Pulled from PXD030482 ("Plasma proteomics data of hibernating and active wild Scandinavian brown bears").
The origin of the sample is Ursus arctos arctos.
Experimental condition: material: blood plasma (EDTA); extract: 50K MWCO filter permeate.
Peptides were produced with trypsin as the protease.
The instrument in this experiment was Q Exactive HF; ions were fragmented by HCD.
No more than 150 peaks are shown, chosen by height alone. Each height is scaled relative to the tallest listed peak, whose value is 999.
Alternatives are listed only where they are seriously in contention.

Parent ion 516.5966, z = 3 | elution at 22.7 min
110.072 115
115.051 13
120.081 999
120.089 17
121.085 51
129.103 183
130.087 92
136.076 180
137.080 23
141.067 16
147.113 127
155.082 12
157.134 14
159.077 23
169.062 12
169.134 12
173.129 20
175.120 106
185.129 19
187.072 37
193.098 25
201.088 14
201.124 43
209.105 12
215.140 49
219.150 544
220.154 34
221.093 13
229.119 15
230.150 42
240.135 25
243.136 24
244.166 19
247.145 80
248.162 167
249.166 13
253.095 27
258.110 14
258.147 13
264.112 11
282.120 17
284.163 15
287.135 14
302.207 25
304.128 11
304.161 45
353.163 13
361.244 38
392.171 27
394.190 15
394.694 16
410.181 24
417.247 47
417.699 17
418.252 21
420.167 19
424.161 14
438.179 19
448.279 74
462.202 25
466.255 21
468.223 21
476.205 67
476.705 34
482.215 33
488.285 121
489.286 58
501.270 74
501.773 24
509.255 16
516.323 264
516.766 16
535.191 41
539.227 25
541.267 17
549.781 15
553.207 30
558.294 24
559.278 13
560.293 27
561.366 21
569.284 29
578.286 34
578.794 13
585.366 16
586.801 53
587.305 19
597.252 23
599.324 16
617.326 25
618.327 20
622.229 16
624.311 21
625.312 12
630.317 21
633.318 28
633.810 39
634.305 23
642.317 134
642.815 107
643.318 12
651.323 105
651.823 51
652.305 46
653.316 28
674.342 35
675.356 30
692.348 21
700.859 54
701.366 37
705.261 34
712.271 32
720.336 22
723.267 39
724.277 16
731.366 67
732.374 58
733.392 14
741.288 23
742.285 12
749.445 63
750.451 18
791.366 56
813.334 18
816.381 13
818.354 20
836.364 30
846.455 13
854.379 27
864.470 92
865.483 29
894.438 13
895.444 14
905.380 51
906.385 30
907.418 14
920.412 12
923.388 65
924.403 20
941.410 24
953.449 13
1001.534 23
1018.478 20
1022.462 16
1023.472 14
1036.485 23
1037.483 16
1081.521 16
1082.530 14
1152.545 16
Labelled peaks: 120.08 immonium F, 219.15 a2, 129.10 y1-H2O, 248.16 y2, 642.32 y12-H2O^2, 147.11 y1, 110.07 immonium H, 642.82 y12-H2O^2 iso1, 651.32 y12^2, 864.47 y8, 130.09 y1-NH3, 247.15 b2, 448.28 y4, 501.27 y9^2, 749.45 y7, 700.86 y13^2, 586.80 y11^2, 121.09 immonium F iso1, 651.82 y12^2 iso1, 215.14 internal-TI, 201.12 internal-IS, 230.15 y2-H2O, 361.24 y3, 701.37 y13^2 iso1, 187.07 internal-EG, 220.15 a2 iso1, 578.29 y11-NH3^2, 253.10 internal-HD, 501.77 y9^2 iso1, 558.29 y10^2, 1001.53 y9, 159.08 internal-EG-CO, 561.37 y5, 692.35 y13-NH3^2, 173.13 internal-IS-CO, 438.18 internal-EGNH, 587.31 y11^2 iso1, 750.45 y7 iso1, 229.12 internal-VE, 549.78 y10-NH3^2, 424.16 internal-GNHD, 249.17 y2 iso1, 846.46 y8-H2O, 643.32 y12-H2O^2 iso2, 169.06 internal-EG-H2O
Leading candidate: FVEGNHDSTISLTK - high
Modified residues: none
Chemical formula: C67H106N18O24
Error: +3.4 ppm
Explained intensity: 55%
Cleavages seen: 12 of 13
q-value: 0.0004
Stretches of unproven order: S8-T9
Probably mixed in: IGSHAGEYGGEALER, 3+, precursor 515.92. Ions: 175.12 y1, 258.15 b3, 304.16 y2, 417.25 y3, 488.29 y4, 617.33 y5, 652.31 b7, 894.44 y8